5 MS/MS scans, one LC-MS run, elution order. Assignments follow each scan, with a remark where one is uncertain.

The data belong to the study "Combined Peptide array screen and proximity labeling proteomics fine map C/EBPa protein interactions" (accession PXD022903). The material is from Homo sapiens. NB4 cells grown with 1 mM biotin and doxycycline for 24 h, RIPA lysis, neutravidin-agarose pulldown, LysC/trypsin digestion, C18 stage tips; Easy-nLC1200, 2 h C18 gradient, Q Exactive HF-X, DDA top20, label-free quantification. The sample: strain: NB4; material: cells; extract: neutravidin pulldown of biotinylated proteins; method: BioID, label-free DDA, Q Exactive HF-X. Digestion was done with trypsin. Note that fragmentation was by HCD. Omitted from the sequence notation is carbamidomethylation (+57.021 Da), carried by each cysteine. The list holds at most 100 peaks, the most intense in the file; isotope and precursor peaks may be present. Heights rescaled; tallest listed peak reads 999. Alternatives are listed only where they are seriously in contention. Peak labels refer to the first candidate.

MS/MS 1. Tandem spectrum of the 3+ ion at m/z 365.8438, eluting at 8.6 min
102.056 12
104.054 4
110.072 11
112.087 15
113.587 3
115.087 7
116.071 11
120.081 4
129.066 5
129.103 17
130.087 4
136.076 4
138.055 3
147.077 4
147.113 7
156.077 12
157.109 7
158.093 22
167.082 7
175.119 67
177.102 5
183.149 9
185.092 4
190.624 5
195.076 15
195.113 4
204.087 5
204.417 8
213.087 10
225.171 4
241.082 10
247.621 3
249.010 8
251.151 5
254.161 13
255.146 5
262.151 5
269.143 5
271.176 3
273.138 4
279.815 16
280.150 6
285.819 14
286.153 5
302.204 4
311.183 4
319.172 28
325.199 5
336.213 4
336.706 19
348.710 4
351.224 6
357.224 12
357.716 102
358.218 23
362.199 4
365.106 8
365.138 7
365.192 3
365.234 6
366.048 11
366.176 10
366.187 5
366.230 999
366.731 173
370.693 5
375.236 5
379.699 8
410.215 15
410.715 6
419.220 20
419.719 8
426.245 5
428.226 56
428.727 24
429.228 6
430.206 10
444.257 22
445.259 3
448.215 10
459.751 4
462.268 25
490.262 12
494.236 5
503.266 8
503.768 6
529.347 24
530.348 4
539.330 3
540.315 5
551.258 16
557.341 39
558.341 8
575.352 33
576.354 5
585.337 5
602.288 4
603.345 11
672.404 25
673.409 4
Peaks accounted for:
- 175.119: y1
- 262.151: y2
- 319.172: y3
- 448.215: y4
- 273.138: y5(2+)
- 602.288: y6
- 379.699: y7(2+)
- 428.226: y8(2+)
- 285.819: y8(3+)
- 241.082: b2
- 494.236: b4
- 247.621: b4(2+)
- 551.258: b5
- 157.109: y1-H2O
- 158.093: y1-NH3
- 430.206: y4-H2O
- 370.693: y7-H2O(2+)
- 419.220: y8-H2O(2+)
- 102.056: a1
- 213.087: a2
- 311.183: internal PRG
- 365.192: internal E[Dehydrated]PR
- 112.087: imm. R-NH3
- 286.153: y8(3+)+i
- 419.719: y8-H2O(2+)+i
- 428.727: y8(2+)+i
- 429.228: y8(2+)+2i
Interpretation: EE[Dehydrated]PRGPEGSR - 0.45 or E[Dehydrated]EPRGPEGSR - 0.45
From protein: CCAAT/enhancer-binding protein epsilon (CEBPE, Q15744)
Protein positions: 122-131
Precursor neutral mass: 1094.510 Da

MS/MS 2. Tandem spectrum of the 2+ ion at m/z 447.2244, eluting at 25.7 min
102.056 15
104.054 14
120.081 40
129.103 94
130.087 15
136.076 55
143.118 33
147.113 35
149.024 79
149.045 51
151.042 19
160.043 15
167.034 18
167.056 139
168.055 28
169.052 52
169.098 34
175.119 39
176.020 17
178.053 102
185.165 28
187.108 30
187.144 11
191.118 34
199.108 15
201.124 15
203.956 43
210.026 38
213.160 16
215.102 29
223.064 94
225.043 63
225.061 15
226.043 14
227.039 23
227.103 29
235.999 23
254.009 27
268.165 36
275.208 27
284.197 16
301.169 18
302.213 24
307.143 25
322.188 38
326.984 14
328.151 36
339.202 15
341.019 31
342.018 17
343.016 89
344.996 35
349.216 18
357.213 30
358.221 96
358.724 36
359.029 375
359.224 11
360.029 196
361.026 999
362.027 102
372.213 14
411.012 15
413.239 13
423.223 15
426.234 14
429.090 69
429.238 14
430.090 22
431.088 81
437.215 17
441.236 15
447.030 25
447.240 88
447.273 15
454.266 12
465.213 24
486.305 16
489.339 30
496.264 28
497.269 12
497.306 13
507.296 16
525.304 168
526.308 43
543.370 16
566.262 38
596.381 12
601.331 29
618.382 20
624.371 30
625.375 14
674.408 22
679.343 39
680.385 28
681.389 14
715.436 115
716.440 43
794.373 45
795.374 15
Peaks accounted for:
- 147.113: y1
- 307.143: y2
- 465.213: y4
- 566.262: y5
- 679.343: y6
- 794.373: y7
- 215.102: b2
- 429.238: b4
- 129.103: y1-H2O
- 130.087: y1-NH3
- 187.108: a2
- 795.374: y7+i
Interpretation: VDLTSACK - 0.85
Cleavages seen: 6 of 7
From protein: Probable helicase senataxin (SETX, Q7Z333)
Protein positions: 606-613
Precursor neutral mass: 892.434 Da

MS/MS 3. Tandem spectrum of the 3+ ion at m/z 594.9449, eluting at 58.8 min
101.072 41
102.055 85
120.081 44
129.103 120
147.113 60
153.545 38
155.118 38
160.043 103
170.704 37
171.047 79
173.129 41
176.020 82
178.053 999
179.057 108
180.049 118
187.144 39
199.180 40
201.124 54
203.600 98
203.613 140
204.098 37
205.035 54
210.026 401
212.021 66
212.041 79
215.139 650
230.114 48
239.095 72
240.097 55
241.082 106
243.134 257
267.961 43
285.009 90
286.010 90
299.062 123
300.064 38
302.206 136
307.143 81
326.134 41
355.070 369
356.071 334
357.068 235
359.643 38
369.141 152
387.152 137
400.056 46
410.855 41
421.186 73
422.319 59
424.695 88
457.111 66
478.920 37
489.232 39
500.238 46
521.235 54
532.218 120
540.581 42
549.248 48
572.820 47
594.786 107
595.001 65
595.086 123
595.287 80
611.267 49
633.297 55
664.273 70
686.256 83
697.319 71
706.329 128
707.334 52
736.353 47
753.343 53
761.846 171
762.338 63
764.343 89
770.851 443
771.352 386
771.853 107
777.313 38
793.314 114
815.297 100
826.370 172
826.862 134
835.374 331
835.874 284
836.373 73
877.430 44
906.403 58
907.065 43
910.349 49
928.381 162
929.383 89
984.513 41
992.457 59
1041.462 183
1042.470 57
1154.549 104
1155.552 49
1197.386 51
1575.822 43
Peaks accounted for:
- 147.113: y1
- 307.143: y2
- 421.186: y3
- 549.248: y4
- 686.256: y5
- 815.297: y6
- 928.381: y7
- 1041.462: y8
- 521.235: y8(2+)
- 1154.549: y9
- 706.329: y11(2+)
- 770.851: y12(2+)
- 835.374: y13(2+)
- 243.134: b2
- 129.103: y1-H2O
- 532.218: y4-NH3
- 633.297: y10-NH3(2+)
- 697.319: y11-H2O(2+)
- 761.846: y12-H2O(2+)
- 826.370: y13-H2O(2+)
- 611.267: b5-H2O
- 215.139: a2
- 369.141: internal EEQ-H2O
- 387.152: internal EEQ
- 500.238: internal EEQI
- 101.072: imm. Q
- 102.055: imm. E
- 771.352: y12(2+)+i
- 771.853: y12(2+)+2i
- 835.874: y13(2+)+i
- 836.373: y13(2+)+2i
- 929.383: y7+i
- 1042.470: y8+i
- 1155.552: y9+i
Interpretation: LEEEQIILEDQNCK plus a sodium ion in place of a proton (+21.982 Da), site not determined - 0.90
From protein: Myosin-9 (MYH9, P35579)
Protein positions: 976-989
Precursor neutral mass: 1781.813 Da

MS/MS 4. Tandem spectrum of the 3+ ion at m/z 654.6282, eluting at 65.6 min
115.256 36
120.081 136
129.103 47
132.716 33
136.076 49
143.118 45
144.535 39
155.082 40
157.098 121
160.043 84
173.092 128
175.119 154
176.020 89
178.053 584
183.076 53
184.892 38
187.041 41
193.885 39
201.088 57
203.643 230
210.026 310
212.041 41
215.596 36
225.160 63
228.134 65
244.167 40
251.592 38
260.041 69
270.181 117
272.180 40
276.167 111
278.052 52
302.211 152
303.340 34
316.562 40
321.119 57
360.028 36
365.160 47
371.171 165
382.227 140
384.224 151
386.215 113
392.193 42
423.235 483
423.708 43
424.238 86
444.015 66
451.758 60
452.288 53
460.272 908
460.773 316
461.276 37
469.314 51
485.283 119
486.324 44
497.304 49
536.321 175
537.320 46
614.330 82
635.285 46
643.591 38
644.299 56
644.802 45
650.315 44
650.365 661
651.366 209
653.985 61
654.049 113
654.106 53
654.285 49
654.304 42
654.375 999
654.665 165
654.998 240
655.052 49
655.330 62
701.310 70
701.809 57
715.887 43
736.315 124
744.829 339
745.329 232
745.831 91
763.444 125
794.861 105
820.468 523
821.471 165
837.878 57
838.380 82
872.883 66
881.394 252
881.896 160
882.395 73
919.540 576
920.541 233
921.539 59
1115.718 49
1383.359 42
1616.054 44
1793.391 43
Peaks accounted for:
- 175.119: y1
- 386.215: y3
- 485.283: y4
- 614.330: y5
- 701.310: y11(2+)
- 744.829: y12(2+)
- 837.878: y14(2+)
- 881.394: y15(2+)
- 201.088: b2
- 736.315: y12-NH3(2+)
- 872.883: y15-NH3(2+)
- 183.076: b2-H2O
- 173.092: a2
- 120.081: imm. F
- 701.809: y11(2+)+i
- 745.329: y12(2+)+i
- 745.831: y12(2+)+2i
- 838.380: y14(2+)+i
- 881.896: y15(2+)+i
- 882.395: y15(2+)+2i
Interpretation: EASSVSDFNQNFEVPNR, carrying a sodium ion in place of a proton (+21.982 Da) at an undetermined site - 0.90
From protein: Myeloid cell nuclear differentiation antigen (MNDA, P41218)
Protein positions: 282-298
Precursor neutral mass: 1960.863 Da

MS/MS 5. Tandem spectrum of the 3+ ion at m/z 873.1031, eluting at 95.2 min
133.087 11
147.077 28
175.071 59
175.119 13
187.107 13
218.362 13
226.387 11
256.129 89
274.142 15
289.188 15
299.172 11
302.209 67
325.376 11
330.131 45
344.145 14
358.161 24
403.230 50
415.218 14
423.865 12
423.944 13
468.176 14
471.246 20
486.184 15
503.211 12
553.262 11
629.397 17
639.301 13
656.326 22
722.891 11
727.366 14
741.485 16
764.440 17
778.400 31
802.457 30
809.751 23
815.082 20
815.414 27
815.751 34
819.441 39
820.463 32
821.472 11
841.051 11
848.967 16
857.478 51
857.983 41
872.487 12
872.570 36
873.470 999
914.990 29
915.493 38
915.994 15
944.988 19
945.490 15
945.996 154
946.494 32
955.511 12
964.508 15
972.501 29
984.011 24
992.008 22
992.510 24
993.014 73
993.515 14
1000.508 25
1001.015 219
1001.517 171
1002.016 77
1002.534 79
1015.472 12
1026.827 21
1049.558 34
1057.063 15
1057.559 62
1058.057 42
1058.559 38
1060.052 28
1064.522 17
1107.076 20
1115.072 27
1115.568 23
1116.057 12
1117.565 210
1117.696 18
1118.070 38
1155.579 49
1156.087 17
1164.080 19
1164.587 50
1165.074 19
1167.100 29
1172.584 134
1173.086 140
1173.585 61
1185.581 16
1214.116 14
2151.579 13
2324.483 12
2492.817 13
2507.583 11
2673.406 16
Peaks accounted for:
- 175.119: y1
- 403.230: y3
- 915.493: y8
- 358.161: b3
- 471.246: b4
- 955.511: b8
- 1164.080: b20(2+)
- 1155.579: y10-NH3
- 1064.522: y18-H2O(2+)
- 1185.581: y20-H2O(2+)
- 1164.587: b20(2+)+i
Interpretation: IDEINKELN[Deamidated]QVM[Oxidation]EQLGDARIDR at M+1 - 0.35 or IDEINKELNQ[Deamidated]VM[Oxidation]EQLGDARIDR at M+1 - 0.15 or IDEINKELNQVM[Oxidation]EQ[Deamidated]LGDARIDR at M+1 - 0.10
Precursor neutral mass: 2616.287 Da (M+1 peak)